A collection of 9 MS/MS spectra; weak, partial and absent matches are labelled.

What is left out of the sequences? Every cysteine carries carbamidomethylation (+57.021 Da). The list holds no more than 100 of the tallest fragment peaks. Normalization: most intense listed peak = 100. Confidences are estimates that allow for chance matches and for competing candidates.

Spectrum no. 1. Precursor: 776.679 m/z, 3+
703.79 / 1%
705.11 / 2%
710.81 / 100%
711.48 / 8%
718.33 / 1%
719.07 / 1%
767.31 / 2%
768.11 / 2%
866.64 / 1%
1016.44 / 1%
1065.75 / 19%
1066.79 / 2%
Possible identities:
1. VVPAQDGGDEAAVAAHDAGSS[+79.9663]PAR: 50%
2. VVPAQDGGDEAAVAAHDAGS[+79.9663]SPAR: 10%
Precursor neutral mass: 2327.015 Da
Identified fragments under the best match:
  710.81 y22+++
  1065.75 y22++
  711.48 y23-H3PO4+++

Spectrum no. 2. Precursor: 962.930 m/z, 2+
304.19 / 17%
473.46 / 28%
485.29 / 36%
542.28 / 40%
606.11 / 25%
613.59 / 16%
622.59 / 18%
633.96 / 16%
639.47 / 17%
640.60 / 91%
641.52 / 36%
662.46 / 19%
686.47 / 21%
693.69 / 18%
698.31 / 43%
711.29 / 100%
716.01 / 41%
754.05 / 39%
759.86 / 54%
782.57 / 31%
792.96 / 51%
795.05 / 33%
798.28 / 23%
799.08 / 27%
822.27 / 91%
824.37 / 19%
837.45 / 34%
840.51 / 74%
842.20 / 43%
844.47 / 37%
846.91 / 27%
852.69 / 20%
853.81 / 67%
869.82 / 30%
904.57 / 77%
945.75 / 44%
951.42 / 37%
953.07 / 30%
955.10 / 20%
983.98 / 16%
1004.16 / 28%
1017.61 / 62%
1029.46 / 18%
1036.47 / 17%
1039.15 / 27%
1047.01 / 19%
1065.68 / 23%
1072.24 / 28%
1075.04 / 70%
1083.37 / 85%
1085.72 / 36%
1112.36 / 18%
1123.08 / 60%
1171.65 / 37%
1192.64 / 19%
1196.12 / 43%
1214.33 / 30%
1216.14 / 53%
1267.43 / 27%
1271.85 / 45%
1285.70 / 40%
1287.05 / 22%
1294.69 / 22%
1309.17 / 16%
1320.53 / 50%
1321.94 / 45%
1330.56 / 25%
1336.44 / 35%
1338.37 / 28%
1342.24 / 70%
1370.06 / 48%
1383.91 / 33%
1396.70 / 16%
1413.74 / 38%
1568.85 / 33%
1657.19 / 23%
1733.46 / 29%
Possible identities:
1. DQLTEEQLQEAGAS[+79.9663]PTK: 95%
Modified residues: phosphorylation on S14 | Precursor neutral mass: 1923.845 Da | Stretches of unproven order: D1-L3, T4-Q7, L8-Q9, G12-A13, S14-K17
Identified fragments:
  711.29 y7
  840.51 y8
  698.31 b6-H2O
  542.28 y6-H3PO4
  1285.70 b11
  1413.74 b13
  844.47 b7
  1085.72 b9
  1568.85 y14
  1192.64 y11-NH3
  1396.70 b13-NH3

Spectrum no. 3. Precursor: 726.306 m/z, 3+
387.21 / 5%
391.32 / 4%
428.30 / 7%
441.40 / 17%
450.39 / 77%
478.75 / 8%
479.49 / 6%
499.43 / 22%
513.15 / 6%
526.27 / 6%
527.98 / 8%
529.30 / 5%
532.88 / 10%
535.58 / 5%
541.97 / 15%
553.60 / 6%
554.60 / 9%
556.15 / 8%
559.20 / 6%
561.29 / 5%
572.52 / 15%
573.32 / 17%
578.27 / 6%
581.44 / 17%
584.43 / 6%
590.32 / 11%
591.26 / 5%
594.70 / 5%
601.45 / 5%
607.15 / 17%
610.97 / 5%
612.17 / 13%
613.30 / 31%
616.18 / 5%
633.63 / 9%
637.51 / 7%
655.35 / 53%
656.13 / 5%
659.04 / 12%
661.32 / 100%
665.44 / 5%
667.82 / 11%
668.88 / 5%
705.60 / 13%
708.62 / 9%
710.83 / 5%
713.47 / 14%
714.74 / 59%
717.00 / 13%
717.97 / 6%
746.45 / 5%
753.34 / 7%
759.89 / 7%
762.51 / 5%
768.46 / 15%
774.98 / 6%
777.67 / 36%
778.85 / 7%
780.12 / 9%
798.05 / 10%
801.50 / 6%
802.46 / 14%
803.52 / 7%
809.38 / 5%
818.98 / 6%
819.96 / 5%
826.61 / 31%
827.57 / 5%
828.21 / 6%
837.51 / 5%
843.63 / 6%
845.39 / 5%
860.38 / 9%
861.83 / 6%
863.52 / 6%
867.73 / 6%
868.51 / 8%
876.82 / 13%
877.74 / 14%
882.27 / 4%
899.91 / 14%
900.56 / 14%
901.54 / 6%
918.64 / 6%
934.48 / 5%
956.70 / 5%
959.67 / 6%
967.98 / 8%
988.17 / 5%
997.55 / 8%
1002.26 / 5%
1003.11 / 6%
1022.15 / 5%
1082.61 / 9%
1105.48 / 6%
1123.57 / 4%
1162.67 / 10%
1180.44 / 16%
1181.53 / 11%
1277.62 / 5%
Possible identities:
1. SGS[+79.9663]LTGAGHSSTGPPGSGLFS[+79.9663]R: 65%
2. S[+79.9663]GSLTGAGHSSTGPPGSGLFS[+79.9663]R: 20%
3. SGS[+79.9663]LTGAGHSSTGPPGS[+79.9663]GLFSR: 5%
Precursor neutral mass: 2175.896 Da
Identified fragments under the best match:
  450.39 y9-H3PO4++
  777.67 y17-H3PO4++
  826.61 y17++
  613.30 b8-H3PO4
  499.43 y9++
  1180.44 b13
  541.97 b13-H3PO4++
  713.47 y15-H3PO4++
  802.46 y8-H3PO4
  900.56 y8
  876.82 y18++
  659.04 y5
  1181.53 b13 isotope
  798.05 y16++
  556.15 b7-H3PO4
  527.98 y10++
  478.75 y10-H3PO4++
  967.98 y20-H3PO4++
  997.55 y9
  759.89 b17++
  428.30 b5-H3PO4
  803.52 y8-H3PO4 isotope
  901.54 y8 isotope
  578.27 y11++
  513.15 b12-H3PO4++
  529.30 y11-H3PO4++
  561.29 y5-H3PO4
  837.51 b10-H3PO4
  665.44 y13++
  762.51 y15++
  1277.62 b14
  710.83 b17-H3PO4++
  746.45 y6
  1123.57 b12
  391.32 y3-H3PO4

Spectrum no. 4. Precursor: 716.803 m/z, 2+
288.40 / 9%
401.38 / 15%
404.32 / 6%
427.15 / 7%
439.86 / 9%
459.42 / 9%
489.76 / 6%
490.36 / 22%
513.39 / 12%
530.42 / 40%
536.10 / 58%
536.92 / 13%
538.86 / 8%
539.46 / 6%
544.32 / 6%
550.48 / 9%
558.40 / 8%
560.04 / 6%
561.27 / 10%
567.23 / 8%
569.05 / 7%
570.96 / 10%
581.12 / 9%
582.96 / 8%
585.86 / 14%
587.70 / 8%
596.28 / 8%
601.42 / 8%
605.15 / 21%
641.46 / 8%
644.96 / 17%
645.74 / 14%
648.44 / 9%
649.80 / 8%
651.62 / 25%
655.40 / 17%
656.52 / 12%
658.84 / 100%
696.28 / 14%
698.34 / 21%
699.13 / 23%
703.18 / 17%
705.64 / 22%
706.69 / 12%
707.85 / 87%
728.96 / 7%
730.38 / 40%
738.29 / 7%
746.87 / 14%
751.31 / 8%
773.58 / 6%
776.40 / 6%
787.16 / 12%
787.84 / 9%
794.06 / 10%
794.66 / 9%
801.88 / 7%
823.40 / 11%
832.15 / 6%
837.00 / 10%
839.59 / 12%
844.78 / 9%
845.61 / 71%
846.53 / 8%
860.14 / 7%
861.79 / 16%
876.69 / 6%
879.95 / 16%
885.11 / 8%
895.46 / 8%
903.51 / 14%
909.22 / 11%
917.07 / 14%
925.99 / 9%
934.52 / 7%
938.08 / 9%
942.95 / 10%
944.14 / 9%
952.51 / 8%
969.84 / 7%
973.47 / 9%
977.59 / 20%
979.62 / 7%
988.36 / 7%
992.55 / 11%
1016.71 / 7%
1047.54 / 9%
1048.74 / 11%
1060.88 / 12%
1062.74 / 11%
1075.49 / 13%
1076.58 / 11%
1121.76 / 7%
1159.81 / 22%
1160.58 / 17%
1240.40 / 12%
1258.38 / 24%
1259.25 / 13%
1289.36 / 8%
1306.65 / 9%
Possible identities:
1. GSES[+79.9663]FDAEELLR: 90%
2. GS[+79.9663]ESFDAEELLR: 10%
Modified residues: phosphorylation on S4 | Precursor neutral mass: 1431.591 Da | Stretches of unproven order: G1-S2, E3-S4, A7-E8
Identified fragments under the best match:
  707.85 p-H2O++
  845.61 y7
  530.42 y4
  730.38 y6
  1258.38 b11
  490.36 b5-H3PO4
  644.96 y10++
  703.18 b6
  401.38 y3
  903.51 b8
  1259.25 b11 isotope
  513.39 y4-NH3
  992.55 y8
  1047.54 b10-H3PO4
  288.40 y2
  846.53 y7 isotope
  641.46 y5-H2O
  934.52 b9-H3PO4

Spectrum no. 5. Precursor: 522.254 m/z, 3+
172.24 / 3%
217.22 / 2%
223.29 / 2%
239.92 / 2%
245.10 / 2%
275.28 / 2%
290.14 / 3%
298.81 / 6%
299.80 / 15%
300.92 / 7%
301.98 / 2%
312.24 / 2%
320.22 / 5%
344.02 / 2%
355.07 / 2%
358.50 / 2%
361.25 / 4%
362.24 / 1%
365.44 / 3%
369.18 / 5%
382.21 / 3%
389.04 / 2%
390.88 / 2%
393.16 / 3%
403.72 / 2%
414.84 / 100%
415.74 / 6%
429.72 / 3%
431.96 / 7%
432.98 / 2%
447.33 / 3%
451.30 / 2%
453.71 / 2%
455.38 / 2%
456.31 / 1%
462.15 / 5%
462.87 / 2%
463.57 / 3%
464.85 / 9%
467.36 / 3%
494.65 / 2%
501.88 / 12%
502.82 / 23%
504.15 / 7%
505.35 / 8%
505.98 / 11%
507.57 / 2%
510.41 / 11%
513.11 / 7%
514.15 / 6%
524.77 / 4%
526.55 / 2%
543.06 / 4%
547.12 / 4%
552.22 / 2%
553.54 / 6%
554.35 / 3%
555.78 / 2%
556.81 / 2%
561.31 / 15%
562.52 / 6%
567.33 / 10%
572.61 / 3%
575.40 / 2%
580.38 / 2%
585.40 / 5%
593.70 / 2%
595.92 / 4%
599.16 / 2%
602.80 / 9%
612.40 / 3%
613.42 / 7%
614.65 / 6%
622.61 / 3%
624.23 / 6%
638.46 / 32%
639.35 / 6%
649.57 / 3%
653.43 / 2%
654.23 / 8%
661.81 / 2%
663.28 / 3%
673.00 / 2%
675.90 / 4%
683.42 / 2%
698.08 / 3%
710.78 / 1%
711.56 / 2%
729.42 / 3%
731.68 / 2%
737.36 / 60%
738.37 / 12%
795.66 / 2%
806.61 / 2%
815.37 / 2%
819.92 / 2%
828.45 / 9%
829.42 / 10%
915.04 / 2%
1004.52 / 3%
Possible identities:
1. RVSS[+79.9663]GAVPGLEAADR: 55%
2. RVS[+79.9663]SGAVPGLEAADR: 45%
Precursor neutral mass: 1563.740 Da
Identified fragments under the best match:
  414.84 y8++
  737.36 b7
  638.46 b13++ or b6
  502.82 b10++
  561.31 y5
  738.37 b7 isotope
  510.41 b4
  567.33 b5 or b11++
  602.80 b12++ or y12-H2O++
  828.45 y8
  361.25 y3
  290.14 y2
  1004.52 b10
  362.24 y3 isotope

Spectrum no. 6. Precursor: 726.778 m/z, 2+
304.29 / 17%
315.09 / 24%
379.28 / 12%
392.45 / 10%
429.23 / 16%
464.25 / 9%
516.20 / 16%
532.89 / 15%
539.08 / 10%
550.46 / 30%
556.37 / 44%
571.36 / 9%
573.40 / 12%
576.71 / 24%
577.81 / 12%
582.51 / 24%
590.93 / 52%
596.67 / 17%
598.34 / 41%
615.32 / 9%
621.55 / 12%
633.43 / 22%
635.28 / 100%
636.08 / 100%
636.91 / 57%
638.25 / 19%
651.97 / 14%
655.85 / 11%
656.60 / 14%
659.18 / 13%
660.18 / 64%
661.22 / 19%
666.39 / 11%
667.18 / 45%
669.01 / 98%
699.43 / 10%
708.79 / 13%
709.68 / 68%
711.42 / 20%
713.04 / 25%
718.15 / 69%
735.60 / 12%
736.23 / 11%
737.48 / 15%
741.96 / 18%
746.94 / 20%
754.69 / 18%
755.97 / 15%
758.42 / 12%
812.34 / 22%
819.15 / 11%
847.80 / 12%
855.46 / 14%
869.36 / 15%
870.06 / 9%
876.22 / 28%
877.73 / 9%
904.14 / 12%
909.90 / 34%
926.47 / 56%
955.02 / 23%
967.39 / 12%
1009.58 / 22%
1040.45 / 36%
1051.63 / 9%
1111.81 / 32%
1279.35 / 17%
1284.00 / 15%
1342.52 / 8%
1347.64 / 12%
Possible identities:
1. S[+79.9663]SSANNLTM[+15.9949]M[+15.9949]ER: 45%
2. SSS[+79.9663]ANNLTM[+15.9949]M[+15.9949]ER: 30%
3. SS[+79.9663]SANNLTM[+15.9949]M[+15.9949]ER: 25%
Precursor neutral mass: 1451.541 Da
Identified fragments under the best match:
  718.15 p-H2O++
  926.47 y7
  556.37 y9++
  598.34 y4
  1040.45 y8
  1111.81 y9
  315.09 b4-H3PO4
  812.34 y6
  304.29 y2
  429.23 b5-H3PO4
  855.46 b8
  736.23 b7-H2O
  699.43 y5

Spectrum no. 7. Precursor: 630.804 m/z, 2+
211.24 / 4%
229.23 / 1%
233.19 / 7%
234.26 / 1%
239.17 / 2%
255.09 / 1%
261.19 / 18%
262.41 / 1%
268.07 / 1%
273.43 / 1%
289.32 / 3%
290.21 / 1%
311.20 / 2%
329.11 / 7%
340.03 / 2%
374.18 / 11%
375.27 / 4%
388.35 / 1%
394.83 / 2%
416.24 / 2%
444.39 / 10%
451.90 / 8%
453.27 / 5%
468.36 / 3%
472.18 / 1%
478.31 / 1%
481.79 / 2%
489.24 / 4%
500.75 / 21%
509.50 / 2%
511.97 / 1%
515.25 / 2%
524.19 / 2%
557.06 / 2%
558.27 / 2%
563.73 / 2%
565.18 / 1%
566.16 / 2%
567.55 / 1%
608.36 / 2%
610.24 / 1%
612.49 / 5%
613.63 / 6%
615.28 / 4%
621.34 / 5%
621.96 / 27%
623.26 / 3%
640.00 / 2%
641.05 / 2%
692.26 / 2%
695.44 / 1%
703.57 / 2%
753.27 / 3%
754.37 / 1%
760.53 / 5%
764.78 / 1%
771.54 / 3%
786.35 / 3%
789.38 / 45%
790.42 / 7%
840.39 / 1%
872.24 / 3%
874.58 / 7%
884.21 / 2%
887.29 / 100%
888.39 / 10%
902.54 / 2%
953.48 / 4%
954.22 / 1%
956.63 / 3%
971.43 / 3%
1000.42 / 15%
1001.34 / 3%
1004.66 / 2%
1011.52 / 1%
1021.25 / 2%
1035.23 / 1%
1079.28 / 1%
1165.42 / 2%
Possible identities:
1. LFLPS[+79.9663]GLYDR: 99%
Modified residues: phosphorylation on S5 | Precursor neutral mass: 1259.593 Da | Stretches of unproven order: L1-F2, P4-S5, L7-Y8, D9-R10
Identified fragments:
  887.29 y7
  789.38 y7-H3PO4
  621.96 p-H2O++
  500.75 y8++
  261.19 b2
  1000.42 y8
  374.18 b3
  444.39 y7++
  888.39 y7 isotope
  451.90 y8-H3PO4++
  233.19 a2
  953.48 b8-H2O
  375.27 b3 isotope
  971.43 b8
  623.26 y5
  1001.34 y8 isotope
  566.16 y4
  902.54 y8-H3PO4

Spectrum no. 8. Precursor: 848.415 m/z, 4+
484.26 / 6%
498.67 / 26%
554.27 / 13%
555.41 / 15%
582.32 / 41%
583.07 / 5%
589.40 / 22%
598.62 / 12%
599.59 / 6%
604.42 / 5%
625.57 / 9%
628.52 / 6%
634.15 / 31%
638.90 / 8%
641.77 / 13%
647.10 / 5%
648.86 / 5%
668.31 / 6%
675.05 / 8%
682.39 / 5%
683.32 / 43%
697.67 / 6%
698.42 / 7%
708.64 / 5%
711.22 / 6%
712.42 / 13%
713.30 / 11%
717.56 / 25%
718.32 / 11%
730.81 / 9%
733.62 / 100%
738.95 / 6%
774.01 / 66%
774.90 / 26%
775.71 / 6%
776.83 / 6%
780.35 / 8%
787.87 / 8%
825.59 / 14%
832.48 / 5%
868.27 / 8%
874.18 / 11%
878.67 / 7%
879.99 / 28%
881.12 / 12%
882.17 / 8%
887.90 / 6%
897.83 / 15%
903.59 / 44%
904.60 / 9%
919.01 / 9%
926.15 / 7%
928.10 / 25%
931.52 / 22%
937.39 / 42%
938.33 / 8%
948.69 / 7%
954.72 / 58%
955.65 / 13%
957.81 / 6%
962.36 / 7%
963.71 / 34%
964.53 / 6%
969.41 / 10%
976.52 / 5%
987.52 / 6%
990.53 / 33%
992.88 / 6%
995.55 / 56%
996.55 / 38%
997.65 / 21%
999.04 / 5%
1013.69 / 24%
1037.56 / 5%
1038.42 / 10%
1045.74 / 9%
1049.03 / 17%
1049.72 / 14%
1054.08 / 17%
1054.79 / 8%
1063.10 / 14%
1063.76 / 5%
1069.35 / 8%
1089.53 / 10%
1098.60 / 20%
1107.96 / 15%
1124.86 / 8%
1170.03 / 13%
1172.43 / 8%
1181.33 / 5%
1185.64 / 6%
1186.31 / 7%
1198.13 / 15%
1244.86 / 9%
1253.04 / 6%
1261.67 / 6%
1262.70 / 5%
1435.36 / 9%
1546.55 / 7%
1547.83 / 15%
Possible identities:
1. LPPPPPLPGGGGSAAQAANDFLAQLGGAGGATPGS[+79.9663]GGK: 85%
2. LPPPPPLPGGGGSAAQAANDFLAQLGGAGGAT[+79.9663]PGSGGK: 15%
Modified residues: phosphorylation on S35 | Precursor neutral mass: 3389.631 Da | Stretches of unproven order: L1-L7, P8-G12, S13-A14, N19-L22, Q24-L25, G27-A31, P33-K38
Identified fragments under the best match:
  733.62 b17++
  954.72 y21-H2O++
  683.32 y7
  582.32 y6
  963.71 y21++
  928.10 y20++
  1013.69 b22++
  1098.60 y24++
  1049.03 b23++
  1198.13 b26++
  1063.10 y23++
  1170.03 b25++
  712.42 b7
  1185.64 y28-H3PO4++
  999.04 y22++
  1037.56 b12

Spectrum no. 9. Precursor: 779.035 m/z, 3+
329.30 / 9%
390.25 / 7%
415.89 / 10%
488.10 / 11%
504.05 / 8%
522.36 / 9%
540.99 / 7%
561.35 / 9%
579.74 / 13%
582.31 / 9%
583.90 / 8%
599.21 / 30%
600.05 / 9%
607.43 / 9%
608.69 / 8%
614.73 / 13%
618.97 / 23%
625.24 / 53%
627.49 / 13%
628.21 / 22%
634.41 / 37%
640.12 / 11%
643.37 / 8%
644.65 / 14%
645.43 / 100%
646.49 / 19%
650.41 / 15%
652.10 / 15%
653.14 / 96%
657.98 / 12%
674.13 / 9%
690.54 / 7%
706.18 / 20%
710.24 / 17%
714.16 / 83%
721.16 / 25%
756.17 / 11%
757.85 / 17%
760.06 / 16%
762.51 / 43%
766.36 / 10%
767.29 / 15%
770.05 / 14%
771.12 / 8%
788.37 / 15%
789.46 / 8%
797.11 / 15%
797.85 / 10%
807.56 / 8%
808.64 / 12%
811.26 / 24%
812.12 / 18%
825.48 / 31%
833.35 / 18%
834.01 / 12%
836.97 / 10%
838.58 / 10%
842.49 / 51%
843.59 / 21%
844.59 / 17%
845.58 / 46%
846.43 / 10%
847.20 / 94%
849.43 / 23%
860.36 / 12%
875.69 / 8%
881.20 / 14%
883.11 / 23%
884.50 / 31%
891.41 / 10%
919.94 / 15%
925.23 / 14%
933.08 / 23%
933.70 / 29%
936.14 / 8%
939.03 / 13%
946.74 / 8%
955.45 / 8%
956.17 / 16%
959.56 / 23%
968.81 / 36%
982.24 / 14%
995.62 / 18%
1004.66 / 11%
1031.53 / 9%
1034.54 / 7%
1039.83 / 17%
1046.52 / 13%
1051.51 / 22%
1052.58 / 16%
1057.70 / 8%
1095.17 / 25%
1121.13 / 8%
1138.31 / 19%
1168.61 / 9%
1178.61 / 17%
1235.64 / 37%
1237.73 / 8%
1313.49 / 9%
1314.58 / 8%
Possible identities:
1. DAAAAATAAKPAAS[+79.9663]QDAQPASSGVK: 99%
Modified residues: phosphorylation on S14 | Precursor neutral mass: 2334.083 Da | Stretches of unproven order: D1-A3, T7-A8, P11-S14, D16-Q18, P19-S21, S22-V24
Identified fragments:
  645.43 y7
  847.20 y17++
  714.16 b9
  625.24 b14++
  842.49 b10
  845.58 b19-H3PO4++
  762.51 y16-H3PO4++
  968.81 y20++
  825.48 b10-NH3
  1095.17 b24++
  959.56 y10
  933.08 y19++
  843.59 b10 isotope
  646.49 y7 isotope
  1039.83 y22++
  797.11 b18-H3PO4++
  881.20 b20-H3PO4++
  329.30 b4
  955.45 y21-H3PO4++
  643.37 b8
  390.25 y4

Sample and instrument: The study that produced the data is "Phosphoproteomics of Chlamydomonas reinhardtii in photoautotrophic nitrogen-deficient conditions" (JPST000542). The study asks which phosphorylation events depend on the kinase TAR1 in Chlamydomonas reinhardtii under photoautotrophic nitrogen-deficient conditions with air containing 5% CO2. Wild type, the tar1-1 mutant and a third line (C1, probably a complemented line) were sampled at 0, 0.5 and 6 h, with four replicates each, for phosphoproteomics. Digest: trypsin. Mass spectrometer used: LTQ Orbitrap. Expect fragment mass errors of up to 0.5 m/z.